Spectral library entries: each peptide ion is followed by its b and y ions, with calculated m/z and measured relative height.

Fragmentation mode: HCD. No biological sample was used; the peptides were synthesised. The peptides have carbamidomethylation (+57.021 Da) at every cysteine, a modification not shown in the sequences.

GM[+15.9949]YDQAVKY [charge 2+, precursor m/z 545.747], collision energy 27
```
182.0812|0.250 <y(1)>
205.0641|0.390 <b(2)>
310.1761|0.820 <y(2)>
368.1275|0.070 <b(3)>
409.2445|0.090 <y(3)>
443.7189|0.020 <y(7)++>
480.2816|0.100 <y(4)>
483.1544|0.040 <b(4)>
608.3402|0.110 <y(5)>
611.2130|0.030 <b(5)>
682.2501|0.120 <b(6)>
723.3672|0.270 <y(6)>
781.3185|0.200 <b(7)>
886.4305|1.000 <y(7)>
```

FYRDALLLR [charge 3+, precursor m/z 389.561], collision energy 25
```
175.1190|0.140 <y(1)>
201.1472|0.050 <y(3)++>
257.6892|0.020 <y(4)++>
288.2030|0.430 <y(2)>
291.6372|0.070 <b(4)++>
327.1557|0.040 <b(5)++>
383.6978|0.010 <b(6)++>
401.2871|0.810 <y(3)>
428.7718|0.200 <y(7)++>
467.2401|0.010 <b(3)>
510.3035|1.000 <y(8)++>
514.3712|0.130 <y(4)>
582.2671|0.070 <b(4)>
585.4083|0.050 <y(5)>
653.3042|0.300 <b(5)>
700.4352|0.010 <y(6)>
766.3882|0.190 <b(6)>
```

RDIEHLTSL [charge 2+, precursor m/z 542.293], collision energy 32
```
110.0706|0.160 <H immonium>
132.1019|0.030 <y(1)>
219.1339|0.130 <y(2)>
272.1353|0.030 <b(2)>
320.1816|0.060 <y(3)>
326.1641|1.000 <b(5)++>
382.7061|0.330 <b(6)++>
385.2194|0.010 <b(3)>
433.2299|0.460 <b(7)++>
476.7460|0.170 <b(8)++>
514.2620|0.400 <b(4)>
570.3246|0.020 <y(5)>
651.3209|0.840 <b(5)>
764.4050|0.250 <b(6)>
865.4526|0.030 <b(7)>
```

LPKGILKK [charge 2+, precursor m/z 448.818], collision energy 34
```
147.1128|0.780 <y(1)>
211.1441|0.580 <b(2)>
275.2078|0.960 <y(2)>
339.2391|1.000 <b(3)>
343.7498|0.050 <y(6)++>
388.2918|0.130 <y(3)>
392.2762|0.870 <y(7)++>
396.2605|0.080 <b(4)>
509.3446|0.330 <b(5)>
558.3973|0.140 <y(5)>
622.4286|0.060 <b(6)>
686.4923|0.120 <y(6)>
783.5451|0.520 <y(7)>
```

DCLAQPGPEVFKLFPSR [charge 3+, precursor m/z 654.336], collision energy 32
```
175.1190|0.060 <y(1)>
276.0649|0.540 <b(2)>
359.2037|0.120 <y(3)>
389.1489|0.290 <b(3)>
460.1860|0.120 <b(4)>
497.2976|0.010 <y(8)++>
506.2722|0.130 <y(4)>
588.2446|0.010 <b(5)>
610.3453|0.150 <y(10)++>
619.3562|0.140 <y(5)>
638.8561|0.140 <y(11)++>
687.3824|1.000 <y(12)++>
747.4512|0.090 <y(6)>
751.4117|0.020 <y(13)++>
786.9303|0.060 <y(14)++>
843.4723|0.020 <y(15)++>
894.5196|0.150 <y(7)>
993.5880|0.050 <y(8)>
1219.6833|0.030 <y(10)>
1276.7048|0.030 <y(11)>
1373.7576|0.070 <y(12)>
```

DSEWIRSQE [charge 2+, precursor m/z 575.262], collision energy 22
```
148.0604|0.260 <y(1)>
203.0663|0.230 <b(2)>
276.1190|0.040 <y(2)>
332.1089|0.400 <b(3)>
363.1510|0.130 <y(3)>
409.7114|0.070 <y(6)++>
474.2327|0.110 <y(7)++>
501.7356|0.100 <b(8)++>
518.1882|0.450 <b(4)>
519.2521|0.810 <y(4)>
631.2722|0.170 <b(5)>
632.3362|0.950 <y(5)>
787.3734|0.210 <b(6)>
818.4155|1.000 <y(6)>
874.4053|0.080 <b(7)>
947.4581|0.200 <y(7)>
1002.4639|0.260 <b(8)>
```

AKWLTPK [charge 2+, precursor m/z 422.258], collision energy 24
```
147.1128|0.030 <y(1)>
200.1394|0.280 <b(2)>
244.1656|0.260 <y(2)>
345.2133|0.140 <y(3)>
386.2187|0.060 <b(3)>
386.7394|0.190 <y(6)++>
458.2973|0.110 <y(4)>
499.3027|0.040 <b(4)>
600.3504|0.070 <b(5)>
644.3766|1.000 <y(5)>
772.4716|0.020 <y(6)>
```